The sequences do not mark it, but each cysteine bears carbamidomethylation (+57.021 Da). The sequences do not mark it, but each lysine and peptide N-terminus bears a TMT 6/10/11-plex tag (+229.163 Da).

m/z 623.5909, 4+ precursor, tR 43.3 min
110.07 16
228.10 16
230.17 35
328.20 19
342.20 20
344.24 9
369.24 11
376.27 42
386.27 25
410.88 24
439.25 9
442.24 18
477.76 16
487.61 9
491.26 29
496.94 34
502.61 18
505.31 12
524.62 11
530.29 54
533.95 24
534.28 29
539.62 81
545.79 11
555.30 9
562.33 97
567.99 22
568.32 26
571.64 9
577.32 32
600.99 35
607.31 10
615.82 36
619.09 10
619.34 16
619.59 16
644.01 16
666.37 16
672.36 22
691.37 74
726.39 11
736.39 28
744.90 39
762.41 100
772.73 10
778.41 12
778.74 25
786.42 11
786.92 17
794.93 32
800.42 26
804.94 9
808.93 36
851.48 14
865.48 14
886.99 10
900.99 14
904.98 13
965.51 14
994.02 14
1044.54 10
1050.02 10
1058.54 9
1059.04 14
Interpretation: RPAEAEAHRIQQIAEGEK (99%)
Modifications: only the fixed ones; Formula: C101[13C]8H181N31[15N]2O33; Monoisotopic mass: 2490.3709 Da; Precursor mass error: -14.6 ppm; Matched intensity: 67%; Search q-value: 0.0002; Source protein: Flotillin-2 (Flot2, Q60634); Position in protein: 288-305; Organism: Mus musculus; Residues the ladder does not order: P2-E4, A5-E6, H8-Q11
Peak assignments: 376.27 = y1 | 505.31 = y2 | 562.33 = y3 | 691.37 = y4 | 762.41 = y5 | 804.94 = y12 2+ | 904.98 = y14 2+ | 386.27 = b1 | 342.20 = b4 2+ | 442.24 = b6 2+ | 477.76 = b7 2+ | 744.90 = b11 2+ | 496.94 = b11 3+ | 808.93 = b12 2+ | 539.62 = b12 3+ | 865.48 = b13 2+ | 577.32 = b13 3+ | 900.99 = b14 2+ | 600.99 = b14 3+ | 965.51 = b15 2+ | 644.01 = b15 3+ | 994.02 = b16 2+ | 1058.54 = b17 2+ | 1044.54 = y17-H2O 2+ | 666.37 = b4-NH3 | 615.82 = b9-NH3 2+ | 672.36 = b10-NH3 2+ | 736.39 = b11-NH3 2+ | 800.42 = b12-NH3 2+ | 1050.02 = b17-NH3 2+ | 619.09 = p-H2O 4+ | 619.34 = p-NH3 4+ | 110.07 = imm H | 230.17 = intact tag | 619.59 = p-NH3 4+ iso1 | 1059.04 = b17 2+ iso1

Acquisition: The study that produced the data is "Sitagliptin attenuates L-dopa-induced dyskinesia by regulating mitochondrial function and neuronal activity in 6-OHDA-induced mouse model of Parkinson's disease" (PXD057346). organism=Mus musculus. The proteins underwent trypsin digestion. Tandem mass spectra were obtained on Orbitrap Exploris 240 by means of HCD fragmentation.